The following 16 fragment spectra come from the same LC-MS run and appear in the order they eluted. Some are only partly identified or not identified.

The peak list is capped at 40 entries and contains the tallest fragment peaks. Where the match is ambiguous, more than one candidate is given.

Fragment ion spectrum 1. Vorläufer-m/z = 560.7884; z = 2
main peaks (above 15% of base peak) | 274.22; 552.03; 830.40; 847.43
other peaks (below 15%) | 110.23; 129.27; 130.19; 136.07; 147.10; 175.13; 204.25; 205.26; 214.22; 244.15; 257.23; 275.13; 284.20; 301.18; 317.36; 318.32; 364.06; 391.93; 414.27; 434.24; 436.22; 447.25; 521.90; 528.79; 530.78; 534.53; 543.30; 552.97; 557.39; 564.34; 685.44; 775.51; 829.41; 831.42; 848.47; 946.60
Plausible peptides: {"QLGDKPADVR + a sodium ion in place of a proton (+21.982 Da) (site open)": 0.40, "something unlisted": 0.60}
What each peak is: 274.22 = y(2); 847.43 = b(8); 552.03 = prec-H2O++; 830.40 = b(8)-NH3; 829.41 = b(8)-H2O; 175.13 = y(1); 436.22 = b(4); 685.44 = y(6); 848.47 = b(8) M+1; 831.42 = b(8)-NH3 M+1; 946.60 = b(9); 257.23 = y(2)-NH3; 214.22 = a(2); 564.34 = b(5)

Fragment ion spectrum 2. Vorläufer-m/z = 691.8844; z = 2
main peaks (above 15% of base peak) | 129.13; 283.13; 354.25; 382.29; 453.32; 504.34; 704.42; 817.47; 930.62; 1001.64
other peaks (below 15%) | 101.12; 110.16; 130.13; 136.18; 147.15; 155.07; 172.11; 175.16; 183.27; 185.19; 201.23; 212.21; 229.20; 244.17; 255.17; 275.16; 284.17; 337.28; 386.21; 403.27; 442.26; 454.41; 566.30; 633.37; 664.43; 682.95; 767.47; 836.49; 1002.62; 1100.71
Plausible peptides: {"[Delta:H(2)C(2)]-AGQVAIIAETQGAK": 0.90}
Bonds covered: 11 of 13
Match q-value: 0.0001
What each peak is: 283.13 = b(3); 382.29 = b(4); 453.32 = b(5); 1001.64 = y(10); 817.47 = y(8); 930.62 = y(9); 704.42 = y(7); 129.13 = y(1)-H2O; 504.34 = y(5); 354.25 = a(4); 255.17 = a(3); 633.37 = y(6); 147.15 = y(1); 566.30 = b(6); 155.07 = b(2); 1100.71 = y(11); 275.16 = y(3); 403.27 = y(4); 682.95 = prec-H2O++; 386.21 = y(4)-NH3; 201.23 = y(2)-NH3; 1002.62 = y(10) M+1; 454.41 = b(5) M+1

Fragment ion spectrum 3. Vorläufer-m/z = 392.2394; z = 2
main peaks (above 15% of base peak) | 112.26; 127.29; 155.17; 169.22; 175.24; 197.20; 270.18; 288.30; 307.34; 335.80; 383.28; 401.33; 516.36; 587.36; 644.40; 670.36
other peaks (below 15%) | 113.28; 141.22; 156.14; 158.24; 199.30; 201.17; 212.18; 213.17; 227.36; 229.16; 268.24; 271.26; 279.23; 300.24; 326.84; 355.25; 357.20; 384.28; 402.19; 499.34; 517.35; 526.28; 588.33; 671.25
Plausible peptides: {"[Delta:H(2)C(2)]-LGADILR": 0.75, "something unlisted": 0.25}
What each peak is: 516.36 = y(4); 401.33 = y(3); 587.36 = y(5); 197.20 = b(2); 169.22 = a(2); 175.24 = y(1); 644.40 = y(6); 270.18 = y(2)-H2O; 288.30 = y(2); 112.26 = a(1); 355.25 = a(4); 268.24 = b(3); 158.24 = y(1)-NH3; 517.35 = y(4) M+1; 499.34 = y(4)-NH3; 588.33 = y(5) M+1; 402.19 = y(3) M+1

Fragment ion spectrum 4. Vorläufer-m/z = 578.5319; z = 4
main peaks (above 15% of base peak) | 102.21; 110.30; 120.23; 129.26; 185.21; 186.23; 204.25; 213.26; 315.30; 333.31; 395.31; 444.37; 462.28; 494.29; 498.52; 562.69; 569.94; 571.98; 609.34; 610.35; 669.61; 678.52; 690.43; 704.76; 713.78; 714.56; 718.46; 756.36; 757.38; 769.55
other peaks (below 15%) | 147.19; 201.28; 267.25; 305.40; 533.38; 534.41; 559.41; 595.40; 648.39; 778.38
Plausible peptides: {"EQHVTIPAHQVN[Deamidated]AEFFEEGK": 0.50, "EQHVTIPAHQ[Deamidated]VNAEFFEEGK": 0.40}
Positional isomers that this scan does not fully resolve.
What each peak is (best match): 120.23 = F immonium; 609.34 = y(5); 756.36 = y(6); 678.52 = b(12)++; 462.28 = y(4); 669.61 = b(12)-H2O++; 713.78 = b(13)++; 757.38 = y(6) M+1; 102.21 = a(1); 204.25 = y(2); 333.31 = y(3); 610.35 = y(5) M+1; 395.31 = b(3); 690.43 = b(6)-H2O; 769.55 = b(14)-H2O++; 494.29 = b(4); 718.46 = y(12)++; 186.23 = y(2)-H2O; 595.40 = b(5); 778.38 = b(14)++; 147.19 = y(1); 305.40 = y(5)++

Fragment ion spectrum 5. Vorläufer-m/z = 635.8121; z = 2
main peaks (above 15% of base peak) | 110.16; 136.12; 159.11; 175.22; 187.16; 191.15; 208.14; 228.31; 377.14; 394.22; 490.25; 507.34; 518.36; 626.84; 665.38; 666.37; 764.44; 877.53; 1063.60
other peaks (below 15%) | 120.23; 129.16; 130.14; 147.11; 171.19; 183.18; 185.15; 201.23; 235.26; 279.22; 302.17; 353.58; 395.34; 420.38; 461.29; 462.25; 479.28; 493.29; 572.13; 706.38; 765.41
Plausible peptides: no reliable match

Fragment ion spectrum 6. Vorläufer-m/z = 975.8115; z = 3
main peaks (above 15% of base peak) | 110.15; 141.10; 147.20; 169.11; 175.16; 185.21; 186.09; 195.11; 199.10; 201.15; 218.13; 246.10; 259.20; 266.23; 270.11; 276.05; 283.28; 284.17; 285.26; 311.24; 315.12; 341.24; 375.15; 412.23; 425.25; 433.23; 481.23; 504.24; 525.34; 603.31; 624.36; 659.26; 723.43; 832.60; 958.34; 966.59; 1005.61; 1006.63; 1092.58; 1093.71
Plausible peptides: {"AC[Carbamidomethyl]EESAEGQVISPVNFNSPGQVVIAGHK as its M+1 isotope": 0.90}
Bonds covered: 10 of 27
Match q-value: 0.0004
What each peak is: 1005.61 = y(10); 412.23 = y(4); 525.34 = y(5); 1006.63 = y(10) M+1; 624.36 = y(6); 341.24 = y(3); 147.20 = y(1); 266.23 = y(2)-H2O; 110.15 = H immonium; 832.60 = y(16)++; 284.17 = y(2); 1092.58 = y(11); 723.43 = y(7); 1093.71 = y(11) M+1

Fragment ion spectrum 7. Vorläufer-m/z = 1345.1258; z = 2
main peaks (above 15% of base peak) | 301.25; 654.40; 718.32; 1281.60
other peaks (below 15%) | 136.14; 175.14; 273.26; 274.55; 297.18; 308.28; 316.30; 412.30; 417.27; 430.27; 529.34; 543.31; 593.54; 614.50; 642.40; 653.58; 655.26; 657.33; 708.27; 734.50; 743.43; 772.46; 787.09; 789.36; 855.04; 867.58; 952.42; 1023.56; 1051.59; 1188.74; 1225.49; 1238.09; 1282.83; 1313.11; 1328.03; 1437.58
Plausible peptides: {"HYEIVFM[Dioxidation]VHPDQSEQVPGM[Oxidation]IER": 0.85, "something unlisted": 0.15}
Bonds covered: 11 of 21
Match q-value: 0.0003
What each peak is: 718.32 = y(6); 301.25 = b(2); 1051.59 = b(8); 952.42 = b(7); 412.30 = b(3)-H2O; 175.14 = y(1); 430.27 = b(3); 543.31 = b(4); 772.46 = b(6)-NH3; 789.36 = b(6); 1188.74 = b(9); 614.50 = a(5); 1023.56 = a(8); 642.40 = b(5); 417.27 = y(3); 273.26 = a(2); 136.14 = Y immonium

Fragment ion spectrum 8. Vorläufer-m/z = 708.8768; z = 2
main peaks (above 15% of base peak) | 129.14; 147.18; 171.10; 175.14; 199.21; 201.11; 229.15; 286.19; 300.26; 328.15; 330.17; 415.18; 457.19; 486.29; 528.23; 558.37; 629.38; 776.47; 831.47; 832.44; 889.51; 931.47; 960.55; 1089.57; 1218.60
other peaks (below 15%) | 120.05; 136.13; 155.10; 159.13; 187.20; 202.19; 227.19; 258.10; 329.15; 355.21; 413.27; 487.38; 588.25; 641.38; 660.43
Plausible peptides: {"[Delta:H(2)C(2)]-TAEEAIFAAQLAR": 0.90}
Bonds covered: 8 of 12
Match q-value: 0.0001
What each peak is: 776.47 = y(7); 199.21 = b(2); 528.23 = b(5); 457.19 = b(4); 889.51 = y(8); 171.10 = a(2); 328.15 = b(3); 229.15 = y(2)-NH3; 960.55 = y(9); 629.38 = y(6); 1089.57 = y(10); 558.37 = y(5); 300.26 = a(3); 175.14 = y(1); 1218.60 = y(11); 831.47 = a(8); 120.05 = F immonium; 641.38 = b(6)

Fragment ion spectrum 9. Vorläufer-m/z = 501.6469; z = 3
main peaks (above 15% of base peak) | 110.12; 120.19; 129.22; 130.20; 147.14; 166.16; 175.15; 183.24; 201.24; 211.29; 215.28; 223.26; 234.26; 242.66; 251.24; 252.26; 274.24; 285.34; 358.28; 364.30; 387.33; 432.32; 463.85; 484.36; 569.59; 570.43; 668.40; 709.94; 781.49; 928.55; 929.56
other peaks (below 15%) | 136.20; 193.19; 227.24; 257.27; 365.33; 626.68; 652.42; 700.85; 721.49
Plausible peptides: {"LHIPLFLVHTALK as its M+1 isotope": 0.99}
Bonds covered: 10 of 12
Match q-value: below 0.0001
What each peak is: 251.24 = b(2); 364.30 = b(3); 569.59 = y(10)++ or y(5); 120.19 = F immonium; 223.26 = a(2); 110.12 = H immonium; 129.22 = y(1)-H2O; 147.14 = y(1); 668.40 = y(6); 463.85 = y(12)+++; 928.55 = y(8); 285.34 = y(5)++; 166.16 = y(3)++; 432.32 = y(4); 781.49 = y(7); 721.49 = b(6); 365.33 = b(3) M+1; 626.68 = y(11)++

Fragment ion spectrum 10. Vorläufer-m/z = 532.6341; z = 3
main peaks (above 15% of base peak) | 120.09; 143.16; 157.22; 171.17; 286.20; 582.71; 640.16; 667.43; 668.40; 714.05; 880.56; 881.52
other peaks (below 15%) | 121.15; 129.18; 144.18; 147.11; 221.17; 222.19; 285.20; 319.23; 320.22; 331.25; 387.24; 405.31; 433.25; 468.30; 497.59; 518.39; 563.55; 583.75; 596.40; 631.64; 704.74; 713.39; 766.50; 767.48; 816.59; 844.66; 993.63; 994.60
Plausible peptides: {"AVFN[Deamidated]GLINVAQHAIK": 0.85, "AVFNGLIN[Deamidated]VAQHAIK": 0.15}
Positional isomers that this scan does not fully resolve.
Bonds covered: 11 of 14
What each peak is (best match): 143.16 = a(2); 120.09 = F immonium; 171.17 = b(2); 880.56 = y(8); 667.43 = y(6); 640.16 = y(12)++; 582.71 = y(11)++; 668.40 = y(6) M+1; 468.30 = y(4); 497.59 = y(9)++; 147.11 = y(1); 713.39 = y(13)++; 993.63 = y(9); 331.25 = y(3); 766.50 = y(7); 433.25 = b(4); 596.40 = y(5); 129.18 = y(1)-H2O

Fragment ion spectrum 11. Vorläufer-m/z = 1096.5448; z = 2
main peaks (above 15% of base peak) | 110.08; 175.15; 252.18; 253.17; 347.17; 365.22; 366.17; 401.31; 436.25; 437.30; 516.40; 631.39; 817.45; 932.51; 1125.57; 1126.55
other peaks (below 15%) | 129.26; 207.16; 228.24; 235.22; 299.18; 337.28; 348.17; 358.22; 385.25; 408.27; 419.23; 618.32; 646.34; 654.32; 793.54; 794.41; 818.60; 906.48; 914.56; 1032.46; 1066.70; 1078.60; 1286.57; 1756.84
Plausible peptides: {"HNIAPIFIC[Carbamidomethyl]PPN[Deamidated]ADDDLLR": 0.98}
Bonds covered: 13 of 18
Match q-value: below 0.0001
What each peak is: 436.25 = b(4); 252.18 = b(2); 365.22 = b(3); 347.17 = b(3)-H2O; 817.45 = y(7); 631.39 = y(5); 401.31 = y(3); 437.30 = b(4) M+1; 516.40 = y(4); 175.15 = y(1); 1126.55 = y(10); 366.17 = b(3) M+1; 932.51 = y(8); 1286.57 = y(11); 793.54 = b(7); 419.23 = b(4)-NH3; 408.27 = a(4); 646.34 = b(6); 906.48 = b(8); 1756.84 = y(15); 235.22 = b(2)-NH3; 337.28 = a(3); 914.56 = y(16)++; 794.41 = b(7) M+1; 618.32 = a(6); 818.60 = y(7) M+1; 1066.70 = b(9)

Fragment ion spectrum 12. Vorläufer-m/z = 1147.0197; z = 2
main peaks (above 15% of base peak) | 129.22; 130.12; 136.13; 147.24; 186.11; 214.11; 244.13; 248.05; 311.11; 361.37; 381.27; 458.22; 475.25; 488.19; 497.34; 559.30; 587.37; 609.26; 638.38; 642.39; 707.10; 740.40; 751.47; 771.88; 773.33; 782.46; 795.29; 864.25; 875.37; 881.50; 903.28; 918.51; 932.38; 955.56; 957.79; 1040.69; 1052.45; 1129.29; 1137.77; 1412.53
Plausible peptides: {"VNEDEMYPGEAGIDIYNLTK with a sodium ion in place of a proton (+21.982 Da); the site is not settled": 0.90}
What each peak is: 248.05 = y(2); 751.47 = y(6); 458.22 = b(4); 587.37 = b(5); 214.11 = b(2); 475.25 = y(4); 361.37 = y(3); 129.22 = y(1)-H2O; 1412.53 = y(13); 638.38 = y(5); 918.51 = y(16)++; 1040.69 = y(18)++; 1137.77 = prec-H2O++; 147.24 = y(1); 707.10 = y(13)++; 881.50 = b(7); 136.13 = Y immonium; 186.11 = a(2); 559.30 = a(5); 864.25 = b(7)-NH3

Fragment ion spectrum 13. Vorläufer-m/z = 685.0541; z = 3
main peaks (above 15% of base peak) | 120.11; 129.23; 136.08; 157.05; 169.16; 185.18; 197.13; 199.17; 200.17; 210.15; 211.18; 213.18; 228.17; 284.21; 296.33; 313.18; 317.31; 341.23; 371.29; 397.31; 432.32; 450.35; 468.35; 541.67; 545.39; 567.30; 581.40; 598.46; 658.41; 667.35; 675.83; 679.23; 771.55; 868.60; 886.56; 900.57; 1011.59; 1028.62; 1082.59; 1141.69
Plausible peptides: {"[Delta:H(2)C(2)]-LGVTALYLNPVFTAPSVHK": 0.90}
Bonds covered: 9 of 18
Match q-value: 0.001
What each peak is: 197.13 = b(2); 468.35 = b(5); 450.35 = b(5)-H2O; 136.08 = Y immonium; 581.40 = b(6); 886.56 = y(8); 120.11 = F immonium; 199.17 = b(4)++; 679.23 = prec-H2O+++; 129.23 = y(1)-H2O; 169.16 = a(2); 284.21 = y(2); 868.60 = y(8)-H2O; 541.67 = y(10)++; 296.33 = b(3); 1082.59 = y(10); 397.31 = b(4); 567.30 = y(5)

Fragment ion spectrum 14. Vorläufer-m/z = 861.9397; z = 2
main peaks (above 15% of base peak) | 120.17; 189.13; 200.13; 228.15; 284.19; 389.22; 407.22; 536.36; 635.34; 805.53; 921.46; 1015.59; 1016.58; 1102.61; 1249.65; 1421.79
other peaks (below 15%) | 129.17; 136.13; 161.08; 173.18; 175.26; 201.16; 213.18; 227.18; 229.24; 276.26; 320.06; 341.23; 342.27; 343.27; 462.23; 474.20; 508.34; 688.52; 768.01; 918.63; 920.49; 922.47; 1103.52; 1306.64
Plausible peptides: {"TSIN[Deamidated]GFSPLGLVEMTR": 0.99}
Bonds covered: 13 of 15
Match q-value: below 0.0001
What each peak is: 1015.59 = y(9); 1102.61 = y(10); 805.53 = y(7); 407.22 = y(3); 284.19 = b(3)-H2O; 1016.58 = y(9) M+1; 536.36 = y(4); 635.34 = y(5); 1421.79 = y(13); 189.13 = b(2); 120.17 = F immonium; 1249.65 = y(11); 389.22 = a(4) or y(3)-H2O; 175.26 = y(1); 768.01 = y(14)++; 508.34 = y(9)++; 161.08 = a(2); 1306.64 = y(12); 1103.52 = y(10) M+1; 276.26 = y(2); 918.63 = y(8); 474.20 = b(5)

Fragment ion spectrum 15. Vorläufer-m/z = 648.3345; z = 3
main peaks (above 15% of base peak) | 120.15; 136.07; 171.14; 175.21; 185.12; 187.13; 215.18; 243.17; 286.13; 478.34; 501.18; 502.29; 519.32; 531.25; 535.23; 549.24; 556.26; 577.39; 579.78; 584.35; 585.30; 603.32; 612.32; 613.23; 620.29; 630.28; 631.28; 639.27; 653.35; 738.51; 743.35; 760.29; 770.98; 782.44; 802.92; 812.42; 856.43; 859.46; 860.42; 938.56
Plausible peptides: not identified

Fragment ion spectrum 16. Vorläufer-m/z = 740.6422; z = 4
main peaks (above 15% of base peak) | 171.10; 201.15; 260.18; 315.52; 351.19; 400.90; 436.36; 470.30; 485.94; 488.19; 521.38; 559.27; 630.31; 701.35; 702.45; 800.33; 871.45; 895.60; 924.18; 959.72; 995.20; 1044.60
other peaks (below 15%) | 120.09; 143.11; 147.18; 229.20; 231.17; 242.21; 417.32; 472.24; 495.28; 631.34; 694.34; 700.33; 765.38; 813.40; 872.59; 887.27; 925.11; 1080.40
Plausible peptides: none found

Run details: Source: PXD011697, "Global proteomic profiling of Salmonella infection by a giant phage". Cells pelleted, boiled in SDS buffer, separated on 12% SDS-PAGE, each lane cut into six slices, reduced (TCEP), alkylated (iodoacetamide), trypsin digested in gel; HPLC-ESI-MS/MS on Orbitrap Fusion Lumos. Sample conditions: organism: Salmonella enterica serovar Typhimurium; material: cells; medium: M9CA medium with glucose. The digest was prepared with trypsin. Acquired on Orbitrap Fusion Lumos. Fragment m/z values are accurate only to about 0.5.